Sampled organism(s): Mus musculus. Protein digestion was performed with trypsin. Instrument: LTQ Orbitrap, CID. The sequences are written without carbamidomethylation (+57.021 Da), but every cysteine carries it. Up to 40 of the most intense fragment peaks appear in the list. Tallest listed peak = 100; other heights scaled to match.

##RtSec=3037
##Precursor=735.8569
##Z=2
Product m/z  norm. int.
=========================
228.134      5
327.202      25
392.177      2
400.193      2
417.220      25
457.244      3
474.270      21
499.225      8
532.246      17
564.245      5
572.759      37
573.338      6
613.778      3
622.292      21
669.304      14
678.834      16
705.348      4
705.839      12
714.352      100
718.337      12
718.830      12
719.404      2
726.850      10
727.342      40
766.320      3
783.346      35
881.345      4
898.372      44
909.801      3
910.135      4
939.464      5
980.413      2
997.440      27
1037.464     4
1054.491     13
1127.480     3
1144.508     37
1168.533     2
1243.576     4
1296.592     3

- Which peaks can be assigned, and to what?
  {"417.220": "y(3)+", "532.246": "y(4)+", "669.304": "y(5)+", "783.346": "y(6)+", "392.177": "y(6)++", "898.372": "y(7)+", "997.440": "y(8)+", "499.225": "y(8)++", "1144.508": "y(9)+", "572.759": "y(9)++", "1243.576": "y(10)+", "622.292": "y(10)++", "678.834": "y(11)++", "228.134": "b(2)+", "327.202": "b(3)+", "474.270": "b(4)+", "573.338": "b(5)+", "939.464": "b(8)+", "1054.491": "b(9)+", "1168.533": "b(10)+", "1296.592": "b(11)+", "400.193": "y(3)-NH3+", "766.320": "y(6)-NH3+", "881.345": "y(7)-NH3+", "980.413": "y(8)-NH3+", "1127.480": "y(9)-NH3+", "564.245": "y(9)-NH3++", "613.778": "y(10)-NH3++", "1037.464": "b(9)-NH3+", "726.850": "precursor-H2O++", "727.342": "precursor-NH3++"}

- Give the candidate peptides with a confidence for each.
  1) [Carbamyl]-ALVFVDNHDNQR	0.85

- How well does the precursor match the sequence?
  We calculate m/z 735.8578, so the error is -1.3 ppm.

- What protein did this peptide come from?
  Alpha-amylase 1 (Amy1, P00687), residues 307 to 318 (not unique: other genes encoding it, 4).

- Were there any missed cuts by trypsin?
  None were missed.